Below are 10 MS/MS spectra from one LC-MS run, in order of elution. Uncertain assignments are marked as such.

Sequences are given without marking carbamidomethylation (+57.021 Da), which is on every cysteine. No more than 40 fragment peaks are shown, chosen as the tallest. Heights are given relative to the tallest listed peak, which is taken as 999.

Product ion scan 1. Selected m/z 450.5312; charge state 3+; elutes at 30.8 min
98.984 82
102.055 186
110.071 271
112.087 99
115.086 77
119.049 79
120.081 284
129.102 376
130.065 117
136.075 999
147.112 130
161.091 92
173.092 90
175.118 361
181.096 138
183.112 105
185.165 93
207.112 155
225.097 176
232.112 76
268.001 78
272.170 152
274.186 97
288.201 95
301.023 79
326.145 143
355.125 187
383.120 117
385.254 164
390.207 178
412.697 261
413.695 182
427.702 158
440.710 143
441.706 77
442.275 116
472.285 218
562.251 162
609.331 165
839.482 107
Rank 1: SHTWFEGDGSAR
Estimated probability: 0.90
Matched intensity: 27%
Backbone bonds with an ion: 5 of 11
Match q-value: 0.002
Organism: Nitrospira moscoviensis
Marked peaks: {"175.118": "y1", "120.081": "imm(F)", "110.071": "imm(H)", "102.055": "imm(E)", "390.207": "y4", "225.097": "b2", "562.251": "y6", "326.145": "b3", "112.087": "imm(R-NH3)"}

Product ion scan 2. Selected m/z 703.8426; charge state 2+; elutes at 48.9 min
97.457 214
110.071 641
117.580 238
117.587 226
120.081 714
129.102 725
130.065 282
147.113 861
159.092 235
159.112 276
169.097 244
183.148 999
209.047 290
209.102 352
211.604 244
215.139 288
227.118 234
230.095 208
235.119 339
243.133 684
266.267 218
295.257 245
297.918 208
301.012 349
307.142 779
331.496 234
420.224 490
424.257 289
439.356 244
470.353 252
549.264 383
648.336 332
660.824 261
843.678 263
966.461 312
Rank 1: VSTNDELVELCK
Estimated probability: 0.90
Matched intensity: 31%
Backbone bonds with an ion: 5 of 11
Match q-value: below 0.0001
Organism: Nitrospira moscoviensis
Marked peaks: {"147.113": "y1", "307.142": "y2", "129.102": "y1-H2O", "420.224": "y3", "549.264": "y4", "648.336": "y5", "159.112": "a2", "169.097": "b2-H2O"}

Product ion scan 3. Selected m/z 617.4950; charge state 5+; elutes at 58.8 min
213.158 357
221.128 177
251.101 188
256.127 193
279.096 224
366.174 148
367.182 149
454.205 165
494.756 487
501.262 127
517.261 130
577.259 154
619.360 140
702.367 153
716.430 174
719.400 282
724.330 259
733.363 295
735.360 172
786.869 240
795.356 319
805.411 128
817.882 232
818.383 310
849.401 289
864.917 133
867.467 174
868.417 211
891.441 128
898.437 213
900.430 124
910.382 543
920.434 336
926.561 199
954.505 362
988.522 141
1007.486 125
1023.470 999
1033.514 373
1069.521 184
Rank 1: THTNPLSFMPSAAGVGSAAAFGHSAEHM(ox)KR
Estimated probability: 0.60
Marked peaks: {"733.363": "b7-H2O", "786.869": "y15++", "898.437": "b8", "454.205": "b4", "367.182": "b7-H2O++", "864.917": "y17++", "891.441": "y18-H2O++", "900.430": "y18++"}

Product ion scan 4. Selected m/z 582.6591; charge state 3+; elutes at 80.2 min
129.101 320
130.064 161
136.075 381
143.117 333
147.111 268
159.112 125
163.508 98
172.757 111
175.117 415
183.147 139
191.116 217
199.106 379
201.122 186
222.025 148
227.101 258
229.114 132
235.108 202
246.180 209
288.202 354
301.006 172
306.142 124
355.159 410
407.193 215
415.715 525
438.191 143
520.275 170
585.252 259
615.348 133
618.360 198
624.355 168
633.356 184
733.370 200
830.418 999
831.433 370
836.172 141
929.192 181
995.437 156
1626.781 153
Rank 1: LTAYALIGIPEQTEVK
Estimated probability: 0.90
Matched intensity: 47%
Backbone bonds with an ion: 6 of 15
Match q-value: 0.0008
Organism: Nitrospira moscoviensis
Marked peaks: {"830.418": "y7", "415.715": "y7++", "355.159": "int PEQ", "136.075": "imm(Y)", "129.101": "y1-H2O", "147.111": "y1", "585.252": "int PEQTE", "407.193": "int TAYA", "246.180": "y2", "733.370": "y6", "633.356": "b6", "520.275": "b5", "615.348": "b6-H2O", "306.142": "int AYA"}

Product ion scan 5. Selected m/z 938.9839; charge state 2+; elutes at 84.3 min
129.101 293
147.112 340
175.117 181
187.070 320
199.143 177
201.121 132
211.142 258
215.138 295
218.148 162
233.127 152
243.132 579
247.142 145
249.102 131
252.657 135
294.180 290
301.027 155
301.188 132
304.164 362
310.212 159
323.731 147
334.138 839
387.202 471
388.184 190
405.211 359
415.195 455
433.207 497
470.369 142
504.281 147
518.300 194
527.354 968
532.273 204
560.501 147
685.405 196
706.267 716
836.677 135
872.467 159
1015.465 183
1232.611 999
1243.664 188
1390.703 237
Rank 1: EGFVVLPYTNDDPIVAK
Estimated probability: 0.99
Matched intensity: 63%
Backbone bonds with an ion: 8 of 16
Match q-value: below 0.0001
Organism: Nitrospira moscoviensis
Marked peaks: {"1232.611": "y11", "527.354": "y5", "334.138": "b3", "706.267": "int PYTNDD", "433.207": "b4", "415.195": "b4-H2O", "304.164": "int GFV", "405.211": "a4", "147.112": "y1", "187.070": "b2", "129.101": "y1-H2O", "211.142": "int LP", "532.273": "b5", "199.143": "int VV", "218.148": "y2", "310.212": "int VLP", "504.281": "a5", "247.142": "int FV", "201.121": "y2-NH3"}

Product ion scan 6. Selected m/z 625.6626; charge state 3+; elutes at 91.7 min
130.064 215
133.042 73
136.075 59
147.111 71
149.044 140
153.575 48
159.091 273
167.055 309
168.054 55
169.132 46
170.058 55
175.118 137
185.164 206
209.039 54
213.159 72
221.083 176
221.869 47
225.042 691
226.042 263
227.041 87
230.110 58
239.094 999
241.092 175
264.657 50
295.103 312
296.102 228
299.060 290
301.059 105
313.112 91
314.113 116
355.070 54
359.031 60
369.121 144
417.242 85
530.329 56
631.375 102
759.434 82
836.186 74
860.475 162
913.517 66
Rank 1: LVCTLGNWATQTLLER
Estimated probability: 0.90
Matched intensity: 21%
Backbone bonds with an ion: 7 of 15
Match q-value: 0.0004
Organism: Nitrospira moscoviensis
Marked peaks: {"159.091": "imm(W)", "185.164": "a2", "860.475": "y7", "175.118": "y1", "631.375": "y5", "417.242": "y3", "759.434": "y6", "133.042": "imm(C(cam))", "213.159": "b2", "913.517": "y8-H2O", "530.329": "y4"}

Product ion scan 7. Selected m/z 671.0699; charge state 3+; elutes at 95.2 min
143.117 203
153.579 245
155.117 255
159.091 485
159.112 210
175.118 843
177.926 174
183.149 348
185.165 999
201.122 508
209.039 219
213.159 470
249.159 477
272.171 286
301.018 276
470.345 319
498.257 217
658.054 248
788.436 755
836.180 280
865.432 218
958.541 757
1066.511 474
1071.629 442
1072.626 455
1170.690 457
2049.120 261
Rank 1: LVSVTDLLVLGIPQKYPR
Estimated probability: 0.90
Matched intensity: 55%
Backbone bonds with an ion: 7 of 17
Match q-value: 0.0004
Organism: Nitrospira moscoviensis
Marked peaks: {"185.165": "a2", "175.118": "y1", "958.541": "y8", "788.436": "y6", "201.122": "int VT", "213.159": "b2", "1170.690": "y10", "1072.626": "y9 isotope", "1071.629": "y9", "272.171": "y2"}

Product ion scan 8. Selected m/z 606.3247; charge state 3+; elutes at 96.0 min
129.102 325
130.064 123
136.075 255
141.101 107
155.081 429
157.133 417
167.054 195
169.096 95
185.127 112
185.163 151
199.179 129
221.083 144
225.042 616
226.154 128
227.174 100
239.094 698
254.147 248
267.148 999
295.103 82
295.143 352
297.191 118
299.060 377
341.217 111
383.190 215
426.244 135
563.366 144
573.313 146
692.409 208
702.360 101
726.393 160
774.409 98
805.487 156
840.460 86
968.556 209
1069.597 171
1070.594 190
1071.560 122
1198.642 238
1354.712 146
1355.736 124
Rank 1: FFAPGVETYIELFRK
Estimated probability: 0.99
Matched intensity: 45%
Backbone bonds with an ion: 9 of 14
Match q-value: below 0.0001
Organism: Nitrospira moscoviensis
Marked peaks: {"267.148": "a2", "295.143": "b2", "129.102": "y1-H2O", "136.075": "imm(Y)", "254.147": "int PGV", "1198.642": "y9", "383.190": "int PGVE", "968.556": "y7", "692.409": "y5", "1070.594": "y8 isotope", "1069.597": "y8", "726.393": "y12++", "805.487": "y6", "1354.712": "y11", "563.366": "y4"}

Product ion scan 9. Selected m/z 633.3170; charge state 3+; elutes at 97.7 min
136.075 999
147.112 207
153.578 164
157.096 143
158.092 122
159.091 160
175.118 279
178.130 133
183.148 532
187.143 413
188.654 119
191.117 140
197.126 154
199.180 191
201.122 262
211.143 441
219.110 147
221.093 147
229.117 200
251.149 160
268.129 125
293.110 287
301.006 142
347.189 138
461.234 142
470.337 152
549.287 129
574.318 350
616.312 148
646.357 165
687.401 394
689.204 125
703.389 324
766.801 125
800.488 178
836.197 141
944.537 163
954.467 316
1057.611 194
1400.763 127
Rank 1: LDVEGYEYEILLNAEK
Estimated probability: 0.90
Matched intensity: 32%
Backbone bonds with an ion: 7 of 15
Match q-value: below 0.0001
Organism: Nitrospira moscoviensis
Marked peaks: {"136.075": "imm(Y)", "687.401": "y6", "574.318": "y5", "201.122": "a2", "147.112": "y1", "229.117": "b2", "800.488": "y7", "461.234": "y4", "347.189": "y3"}

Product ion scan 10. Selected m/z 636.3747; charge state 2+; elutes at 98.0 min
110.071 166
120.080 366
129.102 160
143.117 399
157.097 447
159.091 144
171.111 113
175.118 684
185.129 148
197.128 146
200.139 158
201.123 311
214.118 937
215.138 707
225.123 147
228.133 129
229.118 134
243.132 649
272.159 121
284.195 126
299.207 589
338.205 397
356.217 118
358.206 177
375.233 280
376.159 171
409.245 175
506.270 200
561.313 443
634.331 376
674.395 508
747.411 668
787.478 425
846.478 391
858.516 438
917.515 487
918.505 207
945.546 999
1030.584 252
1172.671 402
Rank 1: VGGLSALLWSLR
Estimated probability: 0.99
Matched intensity: 52%
Backbone bonds with an ion: 10 of 11
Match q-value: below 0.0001
Organism: Nitrospira moscoviensis
Marked peaks: {"945.546": "y8", "214.118": "b3", "175.118": "y1", "674.395": "y5", "157.097": "b2", "561.313": "y4", "858.516": "y7", "787.478": "y6", "1172.671": "y11", "143.117": "int GL-CO", "201.123": "int LS", "375.233": "y3", "358.206": "y3-NH3", "129.102": "a2", "185.129": "int AL", "159.091": "imm(W)", "228.133": "int GGL", "272.159": "int LSA", "171.111": "int GL"}

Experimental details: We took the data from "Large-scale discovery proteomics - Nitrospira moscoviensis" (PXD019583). Source species: Nitrospira moscoviensis. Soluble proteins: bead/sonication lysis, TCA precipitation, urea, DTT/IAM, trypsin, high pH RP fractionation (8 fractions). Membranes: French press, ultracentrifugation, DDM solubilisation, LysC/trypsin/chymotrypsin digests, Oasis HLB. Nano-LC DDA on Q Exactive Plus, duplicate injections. Conditions of this sample: run type: fraction series; strain: M-1; genome: NZ_CP011801.1; material: cells; medium: NOB mineral salts medium with nitrite; setting: membrane bioreactor, steady state; extract: soluble protein fraction, high pH reversed-phase fractionated; fraction: high pH fraction 8. The digestion used trypsin.